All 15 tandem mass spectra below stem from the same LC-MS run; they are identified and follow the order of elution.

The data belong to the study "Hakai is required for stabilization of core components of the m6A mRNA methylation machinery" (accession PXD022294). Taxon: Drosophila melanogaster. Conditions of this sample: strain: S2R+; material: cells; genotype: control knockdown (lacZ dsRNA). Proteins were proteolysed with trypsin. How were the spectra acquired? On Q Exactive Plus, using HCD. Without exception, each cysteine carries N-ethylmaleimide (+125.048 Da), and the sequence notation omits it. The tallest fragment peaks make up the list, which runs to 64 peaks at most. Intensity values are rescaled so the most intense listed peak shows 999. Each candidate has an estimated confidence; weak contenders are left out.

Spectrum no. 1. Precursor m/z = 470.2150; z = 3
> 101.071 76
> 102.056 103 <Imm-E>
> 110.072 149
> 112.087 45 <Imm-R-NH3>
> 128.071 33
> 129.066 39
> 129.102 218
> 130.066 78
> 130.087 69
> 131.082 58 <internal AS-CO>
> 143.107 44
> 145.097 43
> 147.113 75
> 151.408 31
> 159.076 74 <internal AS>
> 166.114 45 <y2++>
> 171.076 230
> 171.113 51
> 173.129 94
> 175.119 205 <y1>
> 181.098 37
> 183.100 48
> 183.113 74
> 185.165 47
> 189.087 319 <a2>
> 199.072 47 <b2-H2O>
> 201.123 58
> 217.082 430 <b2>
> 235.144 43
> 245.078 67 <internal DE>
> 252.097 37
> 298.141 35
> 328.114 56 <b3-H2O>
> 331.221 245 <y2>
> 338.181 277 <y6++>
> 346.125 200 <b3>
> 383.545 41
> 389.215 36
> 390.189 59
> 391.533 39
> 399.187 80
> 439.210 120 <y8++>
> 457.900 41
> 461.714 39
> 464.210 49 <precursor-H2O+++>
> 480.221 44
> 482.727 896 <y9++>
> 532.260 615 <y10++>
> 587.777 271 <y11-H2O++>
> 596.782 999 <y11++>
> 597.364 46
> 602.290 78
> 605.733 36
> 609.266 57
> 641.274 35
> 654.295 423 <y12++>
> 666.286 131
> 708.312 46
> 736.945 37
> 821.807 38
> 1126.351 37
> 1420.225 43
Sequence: TDEVSSDASADRR [99%]
Precursor error: +0.4 ppm | Order not fixed by the main ion series: S6-D7, A8-D11

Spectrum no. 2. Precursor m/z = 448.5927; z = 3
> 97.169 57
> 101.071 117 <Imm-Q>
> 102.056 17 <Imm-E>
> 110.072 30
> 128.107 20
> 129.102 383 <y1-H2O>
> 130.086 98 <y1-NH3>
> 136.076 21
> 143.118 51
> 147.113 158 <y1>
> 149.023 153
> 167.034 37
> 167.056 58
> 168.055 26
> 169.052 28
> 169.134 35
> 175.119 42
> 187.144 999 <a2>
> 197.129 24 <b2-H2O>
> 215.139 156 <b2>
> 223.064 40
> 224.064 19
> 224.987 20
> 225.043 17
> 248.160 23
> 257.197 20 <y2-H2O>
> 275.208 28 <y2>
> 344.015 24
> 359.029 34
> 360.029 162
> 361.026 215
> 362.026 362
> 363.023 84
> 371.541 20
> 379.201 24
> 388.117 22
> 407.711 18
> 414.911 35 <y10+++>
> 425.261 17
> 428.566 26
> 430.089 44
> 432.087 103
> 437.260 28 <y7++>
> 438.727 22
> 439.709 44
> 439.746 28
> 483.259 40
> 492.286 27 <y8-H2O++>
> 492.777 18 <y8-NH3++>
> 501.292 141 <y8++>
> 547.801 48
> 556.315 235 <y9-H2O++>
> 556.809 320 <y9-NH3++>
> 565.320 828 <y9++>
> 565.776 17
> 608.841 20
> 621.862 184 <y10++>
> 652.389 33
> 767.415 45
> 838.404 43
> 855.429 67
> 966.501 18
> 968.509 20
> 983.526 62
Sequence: TLQQEREALKK [99%]
Precursor error: -0.4 ppm | Order not fixed by the main ion series: E5-L9

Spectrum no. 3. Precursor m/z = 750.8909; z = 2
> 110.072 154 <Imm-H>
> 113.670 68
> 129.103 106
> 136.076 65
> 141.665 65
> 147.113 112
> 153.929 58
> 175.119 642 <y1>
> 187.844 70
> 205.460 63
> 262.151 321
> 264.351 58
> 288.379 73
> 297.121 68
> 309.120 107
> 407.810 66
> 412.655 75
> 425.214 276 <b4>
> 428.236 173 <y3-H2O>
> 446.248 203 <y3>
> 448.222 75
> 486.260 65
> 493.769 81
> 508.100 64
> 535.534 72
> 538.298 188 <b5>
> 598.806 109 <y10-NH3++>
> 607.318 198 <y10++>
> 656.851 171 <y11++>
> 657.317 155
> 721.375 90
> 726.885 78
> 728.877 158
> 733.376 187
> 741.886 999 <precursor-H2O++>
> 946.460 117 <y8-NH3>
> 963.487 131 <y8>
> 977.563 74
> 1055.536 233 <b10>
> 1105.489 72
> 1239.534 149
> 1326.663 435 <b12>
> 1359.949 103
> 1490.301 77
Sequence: STVHITTISDRDR [99%]
Precursor error: -1.3 ppm | Order not fixed by the main ion series: S1-T2, T6-D10, R11-D12

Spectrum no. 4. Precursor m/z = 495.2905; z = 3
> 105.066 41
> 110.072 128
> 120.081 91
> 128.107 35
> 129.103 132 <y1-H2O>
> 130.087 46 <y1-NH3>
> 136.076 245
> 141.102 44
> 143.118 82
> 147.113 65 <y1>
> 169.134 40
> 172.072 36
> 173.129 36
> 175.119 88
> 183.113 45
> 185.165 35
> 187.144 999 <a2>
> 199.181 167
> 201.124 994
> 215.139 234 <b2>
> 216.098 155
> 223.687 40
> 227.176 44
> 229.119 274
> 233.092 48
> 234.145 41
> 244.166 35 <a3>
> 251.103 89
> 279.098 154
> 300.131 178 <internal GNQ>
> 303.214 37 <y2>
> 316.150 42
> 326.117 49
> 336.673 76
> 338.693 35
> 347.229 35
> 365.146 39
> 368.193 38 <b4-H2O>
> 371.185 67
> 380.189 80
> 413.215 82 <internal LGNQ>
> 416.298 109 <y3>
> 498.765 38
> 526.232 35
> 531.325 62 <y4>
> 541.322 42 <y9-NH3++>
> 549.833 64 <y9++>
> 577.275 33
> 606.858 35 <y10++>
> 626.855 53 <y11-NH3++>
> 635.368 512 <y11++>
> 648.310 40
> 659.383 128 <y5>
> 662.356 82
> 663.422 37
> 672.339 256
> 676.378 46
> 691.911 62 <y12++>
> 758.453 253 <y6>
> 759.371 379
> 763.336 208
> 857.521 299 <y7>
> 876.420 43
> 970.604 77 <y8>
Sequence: TLGNQIVVQDLRK [99%]
Precursor error: -1.5 ppm | From protein: Leucine-rich repeat, isoform F (LRR, A0A0B4KEE7) | Order not fixed by the main ion series: none

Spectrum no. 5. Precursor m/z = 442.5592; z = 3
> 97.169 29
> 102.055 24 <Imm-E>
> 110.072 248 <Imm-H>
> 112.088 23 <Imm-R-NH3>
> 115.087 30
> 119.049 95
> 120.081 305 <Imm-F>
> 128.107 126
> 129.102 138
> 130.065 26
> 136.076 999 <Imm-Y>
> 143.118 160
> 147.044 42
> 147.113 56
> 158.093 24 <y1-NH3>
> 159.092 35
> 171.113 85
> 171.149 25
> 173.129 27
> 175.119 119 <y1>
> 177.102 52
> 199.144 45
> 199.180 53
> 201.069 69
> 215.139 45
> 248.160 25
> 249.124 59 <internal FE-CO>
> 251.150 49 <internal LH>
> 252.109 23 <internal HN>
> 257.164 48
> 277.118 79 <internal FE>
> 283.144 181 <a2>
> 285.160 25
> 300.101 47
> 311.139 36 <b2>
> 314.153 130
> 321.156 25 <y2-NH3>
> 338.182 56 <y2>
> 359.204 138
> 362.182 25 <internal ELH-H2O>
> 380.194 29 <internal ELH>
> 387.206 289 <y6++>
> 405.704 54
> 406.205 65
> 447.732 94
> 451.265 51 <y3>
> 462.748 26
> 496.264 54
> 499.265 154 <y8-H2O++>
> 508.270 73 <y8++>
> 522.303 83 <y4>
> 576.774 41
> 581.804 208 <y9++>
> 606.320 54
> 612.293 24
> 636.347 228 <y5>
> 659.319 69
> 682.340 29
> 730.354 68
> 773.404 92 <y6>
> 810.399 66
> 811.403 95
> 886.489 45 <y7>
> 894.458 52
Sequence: YFELHNAIYR [99%]
Precursor error: -0.5 ppm | From protein: Methionine--tRNA ligase, cytoplasmic (MetRS, A1ZBE9) | Order not fixed by the main ion series: none
Probable second peptide in the scan: VACIGAWHPSR/3 at m/z 441.22, with b2 171.113, y3 359.204, y4 496.264, y5 682.340, y7 810.399

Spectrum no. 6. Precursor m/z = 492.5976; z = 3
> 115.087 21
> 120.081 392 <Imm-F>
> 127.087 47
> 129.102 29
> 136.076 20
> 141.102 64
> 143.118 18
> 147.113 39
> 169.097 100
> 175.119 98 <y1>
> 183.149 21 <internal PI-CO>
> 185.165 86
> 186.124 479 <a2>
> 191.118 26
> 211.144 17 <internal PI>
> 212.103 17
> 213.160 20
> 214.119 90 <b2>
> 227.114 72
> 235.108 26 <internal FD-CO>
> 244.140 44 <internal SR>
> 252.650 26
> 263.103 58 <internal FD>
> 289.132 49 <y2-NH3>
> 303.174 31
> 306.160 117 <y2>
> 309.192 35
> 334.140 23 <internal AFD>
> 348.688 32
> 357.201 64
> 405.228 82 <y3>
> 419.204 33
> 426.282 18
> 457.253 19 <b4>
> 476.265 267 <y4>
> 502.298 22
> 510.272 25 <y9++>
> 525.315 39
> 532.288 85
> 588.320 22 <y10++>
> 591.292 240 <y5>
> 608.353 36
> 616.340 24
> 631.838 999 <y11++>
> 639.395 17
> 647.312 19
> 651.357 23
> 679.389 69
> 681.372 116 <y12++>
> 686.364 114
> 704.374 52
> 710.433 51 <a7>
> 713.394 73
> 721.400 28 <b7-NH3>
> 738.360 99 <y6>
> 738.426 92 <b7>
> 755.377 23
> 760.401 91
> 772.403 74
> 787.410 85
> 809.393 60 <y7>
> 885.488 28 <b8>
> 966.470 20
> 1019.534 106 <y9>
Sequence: NVSRPIAFDAVMR [99%]
Precursor error: -0.3 ppm | From protein: Secretory 24CD, isoform C (Sec24CD, M9PC99) | Order not fixed by the main ion series: P5-I6

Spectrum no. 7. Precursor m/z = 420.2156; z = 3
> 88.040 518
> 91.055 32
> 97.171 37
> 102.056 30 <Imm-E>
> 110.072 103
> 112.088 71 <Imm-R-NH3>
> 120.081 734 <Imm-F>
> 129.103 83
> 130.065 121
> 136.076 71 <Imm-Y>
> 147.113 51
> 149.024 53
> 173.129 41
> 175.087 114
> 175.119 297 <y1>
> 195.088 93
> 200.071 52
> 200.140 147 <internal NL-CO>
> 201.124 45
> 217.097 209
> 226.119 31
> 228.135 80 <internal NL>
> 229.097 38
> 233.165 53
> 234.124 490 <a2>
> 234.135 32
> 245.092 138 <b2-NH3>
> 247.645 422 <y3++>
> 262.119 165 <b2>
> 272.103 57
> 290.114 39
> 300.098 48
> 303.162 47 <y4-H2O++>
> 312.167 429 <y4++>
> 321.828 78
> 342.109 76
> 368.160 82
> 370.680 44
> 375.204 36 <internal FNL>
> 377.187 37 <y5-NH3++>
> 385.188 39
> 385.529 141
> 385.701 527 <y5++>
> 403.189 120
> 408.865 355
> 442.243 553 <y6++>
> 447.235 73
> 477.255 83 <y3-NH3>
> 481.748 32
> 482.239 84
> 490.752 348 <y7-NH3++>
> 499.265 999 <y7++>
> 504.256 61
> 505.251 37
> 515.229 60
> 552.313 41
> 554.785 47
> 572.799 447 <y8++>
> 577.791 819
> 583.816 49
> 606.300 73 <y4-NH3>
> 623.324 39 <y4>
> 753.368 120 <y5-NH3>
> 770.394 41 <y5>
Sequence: NFNLFEYRR [99%]
Precursor error: -0.4 ppm | Order not fixed by the main ion series: Y7-R8

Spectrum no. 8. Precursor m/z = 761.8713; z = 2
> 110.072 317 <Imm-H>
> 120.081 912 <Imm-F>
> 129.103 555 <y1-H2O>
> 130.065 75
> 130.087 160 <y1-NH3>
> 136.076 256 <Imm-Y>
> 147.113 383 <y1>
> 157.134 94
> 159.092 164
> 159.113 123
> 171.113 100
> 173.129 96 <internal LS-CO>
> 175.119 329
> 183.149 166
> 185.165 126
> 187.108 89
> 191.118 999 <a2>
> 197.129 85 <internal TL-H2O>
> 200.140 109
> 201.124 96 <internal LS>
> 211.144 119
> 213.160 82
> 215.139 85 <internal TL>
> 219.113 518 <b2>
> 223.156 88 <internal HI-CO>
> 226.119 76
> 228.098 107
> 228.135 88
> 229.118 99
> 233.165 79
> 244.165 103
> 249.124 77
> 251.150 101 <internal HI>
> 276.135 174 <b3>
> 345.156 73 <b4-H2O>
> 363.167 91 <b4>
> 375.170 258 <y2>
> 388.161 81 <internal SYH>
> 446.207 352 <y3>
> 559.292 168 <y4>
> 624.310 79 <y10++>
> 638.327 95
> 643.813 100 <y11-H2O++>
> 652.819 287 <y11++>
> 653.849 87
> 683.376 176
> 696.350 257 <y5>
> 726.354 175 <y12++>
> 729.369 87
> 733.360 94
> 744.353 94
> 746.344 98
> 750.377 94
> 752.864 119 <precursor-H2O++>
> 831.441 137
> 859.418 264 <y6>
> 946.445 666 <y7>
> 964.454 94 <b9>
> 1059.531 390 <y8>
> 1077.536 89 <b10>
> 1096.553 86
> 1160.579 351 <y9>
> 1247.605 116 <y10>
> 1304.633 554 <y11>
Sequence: AFGSTLSYHIACK [99%]
Precursor error: -0.4 ppm | Order not fixed by the main ion series: none

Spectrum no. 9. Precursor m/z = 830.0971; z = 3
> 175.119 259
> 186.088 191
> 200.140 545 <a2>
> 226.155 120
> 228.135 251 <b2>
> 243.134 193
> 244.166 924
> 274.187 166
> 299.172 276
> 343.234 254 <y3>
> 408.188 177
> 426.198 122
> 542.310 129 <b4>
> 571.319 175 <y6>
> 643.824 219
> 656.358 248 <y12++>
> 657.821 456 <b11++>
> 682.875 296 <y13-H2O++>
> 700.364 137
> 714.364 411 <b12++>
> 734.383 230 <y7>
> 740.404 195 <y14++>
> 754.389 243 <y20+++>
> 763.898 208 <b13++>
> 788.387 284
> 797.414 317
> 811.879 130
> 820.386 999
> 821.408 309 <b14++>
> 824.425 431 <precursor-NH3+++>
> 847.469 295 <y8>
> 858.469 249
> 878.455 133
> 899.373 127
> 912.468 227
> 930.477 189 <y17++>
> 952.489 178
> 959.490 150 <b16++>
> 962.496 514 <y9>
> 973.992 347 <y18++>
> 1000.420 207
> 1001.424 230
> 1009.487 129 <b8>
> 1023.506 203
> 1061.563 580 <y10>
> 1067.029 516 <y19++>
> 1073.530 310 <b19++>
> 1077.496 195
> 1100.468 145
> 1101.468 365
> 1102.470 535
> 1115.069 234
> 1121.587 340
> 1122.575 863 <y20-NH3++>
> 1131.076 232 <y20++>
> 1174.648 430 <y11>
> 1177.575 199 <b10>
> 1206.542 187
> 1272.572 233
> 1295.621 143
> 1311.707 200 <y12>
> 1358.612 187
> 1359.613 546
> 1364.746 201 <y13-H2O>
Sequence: NIKWSHENPAHLVDIYGGNPVK [95%]
Precursor error: +1.4 ppm | From protein: Staphylococcal nuclease domain-containing protein 1 (Tudor-SN, Q9W0S7) | Order not fixed by the main ion series: N1-I2, H6-N8, P9-A10, G17-N19, P20-K22

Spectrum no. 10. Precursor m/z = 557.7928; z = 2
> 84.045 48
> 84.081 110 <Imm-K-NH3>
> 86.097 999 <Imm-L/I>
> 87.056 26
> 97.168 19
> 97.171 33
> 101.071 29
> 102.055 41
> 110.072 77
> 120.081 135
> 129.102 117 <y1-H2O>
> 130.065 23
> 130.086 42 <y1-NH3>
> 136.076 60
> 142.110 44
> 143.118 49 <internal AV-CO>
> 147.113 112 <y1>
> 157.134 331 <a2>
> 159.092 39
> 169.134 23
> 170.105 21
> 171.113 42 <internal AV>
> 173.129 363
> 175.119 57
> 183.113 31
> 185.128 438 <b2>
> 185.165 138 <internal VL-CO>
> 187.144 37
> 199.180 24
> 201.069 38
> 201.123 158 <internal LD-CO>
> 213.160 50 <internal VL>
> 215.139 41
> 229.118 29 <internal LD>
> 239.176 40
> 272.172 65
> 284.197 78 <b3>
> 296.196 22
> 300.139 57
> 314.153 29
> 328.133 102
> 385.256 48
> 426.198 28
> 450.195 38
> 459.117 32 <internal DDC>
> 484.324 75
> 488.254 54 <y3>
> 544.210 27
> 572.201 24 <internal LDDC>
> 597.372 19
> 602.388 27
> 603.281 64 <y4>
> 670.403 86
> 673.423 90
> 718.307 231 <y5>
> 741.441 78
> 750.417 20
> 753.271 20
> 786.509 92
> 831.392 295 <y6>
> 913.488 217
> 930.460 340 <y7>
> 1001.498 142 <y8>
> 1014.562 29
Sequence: LAVLDDCIK [99%]
Precursor error: -2.6 ppm | From protein: Tripeptidyl-peptidase 2 (TppII, Q9V6K1) | Order not fixed by the main ion series: C7-I8
Probable second peptide in the scan: VCLAAGLITK/2 at m/z 557.32, with b2 328.133, y6 602.388, y7 673.423, y8 786.509, y9 1014.562

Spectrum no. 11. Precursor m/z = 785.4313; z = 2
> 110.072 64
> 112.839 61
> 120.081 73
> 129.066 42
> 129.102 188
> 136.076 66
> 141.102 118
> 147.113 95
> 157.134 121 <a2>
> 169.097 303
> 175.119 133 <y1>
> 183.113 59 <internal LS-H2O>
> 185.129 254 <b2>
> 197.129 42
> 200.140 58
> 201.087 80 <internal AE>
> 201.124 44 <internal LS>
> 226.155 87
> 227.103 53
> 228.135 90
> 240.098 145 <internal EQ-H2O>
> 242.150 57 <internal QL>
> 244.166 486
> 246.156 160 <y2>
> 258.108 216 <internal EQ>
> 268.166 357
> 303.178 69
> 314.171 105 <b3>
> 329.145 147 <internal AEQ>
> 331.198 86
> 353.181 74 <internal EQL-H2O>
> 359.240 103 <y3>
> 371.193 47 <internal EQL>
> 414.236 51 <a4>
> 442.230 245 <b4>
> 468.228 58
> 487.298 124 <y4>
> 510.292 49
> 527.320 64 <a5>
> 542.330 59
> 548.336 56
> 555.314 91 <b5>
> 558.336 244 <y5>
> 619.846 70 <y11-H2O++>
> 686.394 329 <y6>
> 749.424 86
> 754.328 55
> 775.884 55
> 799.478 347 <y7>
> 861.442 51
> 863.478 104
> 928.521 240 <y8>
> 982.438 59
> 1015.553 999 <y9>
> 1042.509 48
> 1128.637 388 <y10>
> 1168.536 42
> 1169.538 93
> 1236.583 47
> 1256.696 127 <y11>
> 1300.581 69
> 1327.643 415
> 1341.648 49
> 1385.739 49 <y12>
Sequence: LAEQLSELQAQLAR [99%]
Precursor error: -2.7 ppm | From protein: Protein lava lamp (lva, Q8MSS1) | Order not fixed by the main ion series: L1-A2

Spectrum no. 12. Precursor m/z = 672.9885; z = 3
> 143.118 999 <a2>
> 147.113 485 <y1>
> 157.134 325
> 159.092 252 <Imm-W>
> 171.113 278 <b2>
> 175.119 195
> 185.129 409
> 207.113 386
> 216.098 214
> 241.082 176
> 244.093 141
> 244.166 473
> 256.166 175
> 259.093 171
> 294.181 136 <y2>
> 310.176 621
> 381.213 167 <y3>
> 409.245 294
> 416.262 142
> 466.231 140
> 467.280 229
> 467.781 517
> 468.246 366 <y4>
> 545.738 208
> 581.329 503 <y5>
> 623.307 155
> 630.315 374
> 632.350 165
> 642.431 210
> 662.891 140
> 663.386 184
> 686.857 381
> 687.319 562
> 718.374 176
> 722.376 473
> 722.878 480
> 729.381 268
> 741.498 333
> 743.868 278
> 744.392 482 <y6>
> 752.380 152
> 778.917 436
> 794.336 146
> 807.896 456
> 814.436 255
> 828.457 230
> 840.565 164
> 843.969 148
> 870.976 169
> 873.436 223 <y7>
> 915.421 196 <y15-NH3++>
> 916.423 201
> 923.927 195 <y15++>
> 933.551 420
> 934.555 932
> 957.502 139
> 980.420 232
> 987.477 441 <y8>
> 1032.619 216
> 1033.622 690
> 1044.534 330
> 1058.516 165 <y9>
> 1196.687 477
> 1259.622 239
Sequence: GIEEKESWANEYLSSFK [99%]
Precursor error: -2.0 ppm | Order not fixed by the main ion series: G1-I2, E3-W8

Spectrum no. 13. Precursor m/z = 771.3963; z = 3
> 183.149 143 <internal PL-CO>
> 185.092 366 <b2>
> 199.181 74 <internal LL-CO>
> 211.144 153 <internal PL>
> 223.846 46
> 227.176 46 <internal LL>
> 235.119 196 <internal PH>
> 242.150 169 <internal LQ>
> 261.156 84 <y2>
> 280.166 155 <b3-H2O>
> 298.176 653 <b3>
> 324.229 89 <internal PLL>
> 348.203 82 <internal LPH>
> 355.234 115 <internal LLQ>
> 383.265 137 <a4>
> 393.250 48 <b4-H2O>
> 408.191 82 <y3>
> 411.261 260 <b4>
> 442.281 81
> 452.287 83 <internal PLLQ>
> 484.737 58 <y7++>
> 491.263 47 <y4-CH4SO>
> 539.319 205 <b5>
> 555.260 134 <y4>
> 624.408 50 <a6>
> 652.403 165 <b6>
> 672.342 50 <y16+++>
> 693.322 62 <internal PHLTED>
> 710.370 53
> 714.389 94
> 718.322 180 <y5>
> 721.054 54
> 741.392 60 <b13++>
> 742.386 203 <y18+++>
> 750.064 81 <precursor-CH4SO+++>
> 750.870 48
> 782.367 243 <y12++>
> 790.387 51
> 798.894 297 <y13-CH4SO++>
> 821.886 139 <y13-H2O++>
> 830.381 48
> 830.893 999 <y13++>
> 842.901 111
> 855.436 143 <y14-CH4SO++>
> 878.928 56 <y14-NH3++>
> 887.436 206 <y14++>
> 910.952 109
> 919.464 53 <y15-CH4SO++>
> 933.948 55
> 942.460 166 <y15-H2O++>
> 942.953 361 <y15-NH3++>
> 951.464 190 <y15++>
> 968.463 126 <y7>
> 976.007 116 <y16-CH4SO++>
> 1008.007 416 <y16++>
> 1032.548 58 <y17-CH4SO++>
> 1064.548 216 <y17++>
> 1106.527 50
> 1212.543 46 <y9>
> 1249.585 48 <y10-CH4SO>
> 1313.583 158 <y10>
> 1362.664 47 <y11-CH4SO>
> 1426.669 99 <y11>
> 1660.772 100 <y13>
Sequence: SPLLQLPHLTEDHLYFM[Oxidation]NK [99%]
Precursor error: -0.0 ppm | From protein: RE14391p (Sec63, Q9VS57) | Order not fixed by the main ion series: E11-D12, N18-K19

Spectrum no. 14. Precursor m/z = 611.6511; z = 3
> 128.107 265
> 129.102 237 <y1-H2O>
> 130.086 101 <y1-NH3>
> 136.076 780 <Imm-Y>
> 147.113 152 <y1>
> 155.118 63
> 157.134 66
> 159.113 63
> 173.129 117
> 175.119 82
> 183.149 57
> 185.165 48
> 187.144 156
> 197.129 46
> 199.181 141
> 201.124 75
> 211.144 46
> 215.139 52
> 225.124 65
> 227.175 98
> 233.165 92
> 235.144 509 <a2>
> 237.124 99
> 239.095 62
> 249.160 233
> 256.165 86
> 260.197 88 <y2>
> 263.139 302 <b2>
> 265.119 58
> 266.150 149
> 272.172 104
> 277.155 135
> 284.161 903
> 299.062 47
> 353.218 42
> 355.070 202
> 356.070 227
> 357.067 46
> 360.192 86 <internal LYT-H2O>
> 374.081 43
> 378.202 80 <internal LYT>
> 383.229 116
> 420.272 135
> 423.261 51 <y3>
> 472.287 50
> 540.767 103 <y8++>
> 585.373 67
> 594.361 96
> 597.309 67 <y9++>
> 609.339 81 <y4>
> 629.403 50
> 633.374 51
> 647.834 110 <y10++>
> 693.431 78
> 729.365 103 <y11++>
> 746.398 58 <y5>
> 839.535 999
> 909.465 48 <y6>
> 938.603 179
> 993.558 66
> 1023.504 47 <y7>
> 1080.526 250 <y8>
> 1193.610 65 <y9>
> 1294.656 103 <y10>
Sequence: VYLYTIGNYHWYLK [99%]
Precursor error: +0.9 ppm | Order not fixed by the main ion series: V1-Y2

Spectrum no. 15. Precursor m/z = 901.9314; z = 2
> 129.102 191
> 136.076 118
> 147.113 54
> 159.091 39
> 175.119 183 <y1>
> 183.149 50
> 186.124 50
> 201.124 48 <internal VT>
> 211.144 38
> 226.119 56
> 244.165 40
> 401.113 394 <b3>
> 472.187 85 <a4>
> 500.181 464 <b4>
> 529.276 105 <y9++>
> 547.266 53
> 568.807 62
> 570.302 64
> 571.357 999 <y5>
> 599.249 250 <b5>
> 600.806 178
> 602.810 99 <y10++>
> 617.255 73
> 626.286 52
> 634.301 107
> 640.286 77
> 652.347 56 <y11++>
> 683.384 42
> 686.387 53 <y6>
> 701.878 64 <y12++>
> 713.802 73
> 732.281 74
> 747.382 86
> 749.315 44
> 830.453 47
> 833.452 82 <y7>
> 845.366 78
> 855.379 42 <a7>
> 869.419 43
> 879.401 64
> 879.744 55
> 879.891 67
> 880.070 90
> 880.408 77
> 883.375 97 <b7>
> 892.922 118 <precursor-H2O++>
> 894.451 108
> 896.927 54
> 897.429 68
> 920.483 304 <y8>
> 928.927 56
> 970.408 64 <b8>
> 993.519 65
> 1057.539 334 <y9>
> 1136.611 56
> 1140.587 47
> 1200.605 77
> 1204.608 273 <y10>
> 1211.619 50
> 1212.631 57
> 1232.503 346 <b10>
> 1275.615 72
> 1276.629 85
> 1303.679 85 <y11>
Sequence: CGDVVFHSFDPVTVR [99%]
Precursor error: +1.4 ppm | Order not fixed by the main ion series: C1-D3, P11-V14